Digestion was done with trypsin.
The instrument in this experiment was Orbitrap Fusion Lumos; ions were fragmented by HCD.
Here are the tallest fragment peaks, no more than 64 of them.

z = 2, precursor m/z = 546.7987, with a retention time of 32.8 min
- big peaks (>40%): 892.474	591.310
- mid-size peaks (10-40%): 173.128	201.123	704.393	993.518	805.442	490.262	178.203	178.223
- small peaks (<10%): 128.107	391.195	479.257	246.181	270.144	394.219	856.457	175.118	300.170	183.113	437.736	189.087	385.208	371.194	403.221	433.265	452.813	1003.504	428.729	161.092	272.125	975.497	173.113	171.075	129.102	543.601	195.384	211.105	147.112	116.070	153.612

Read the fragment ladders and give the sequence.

Neutral mass 1091.583 Da (precursor m/z 546.7987, 2+).

y series from the C-terminal end, starting value H2O + H+ (19.018):
y1 175.118: +156.100 = R
y3 391.195: +216.077 = a gap that may be D + T, or E + S (this step gives no order)
y4 490.262: +99.067 = V
y5 591.310: +101.048 = T
y6 704.393: +113.083 = L/I
y7 805.442: +101.049 = T
y8 892.474: +87.032 = S
y9 993.518: +101.044 = T
Step from the final y ion to the whole peptide (MH+): 99.07 = V

From these steps alone: VTSTLTV<216.077>R. L = Leu or Ile.

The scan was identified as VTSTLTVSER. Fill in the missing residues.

SE weighs 216.075, for the gap of 216.077.
The whole peptide comes to 1091.582 Da, against 1091.583 measured.

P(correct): 99%
Annotated peaks: y1+ (175.12), y3+ (391.20), y4+ (490.26), y5+ (591.31), y6+ (704.39), y7+ (805.44), y7++ (403.22), y8+ (892.47), y9+ (993.52), b2+ (201.12), y7-H2O++ (394.22), y8-H2O++ (437.74), b2-H2O+ (183.11), b3-H2O+ (270.14), b4-H2O+ (371.19), a2+ (173.13), internal TS-CO (161.09), internal TS-H2O (171.08), internal TS (189.09)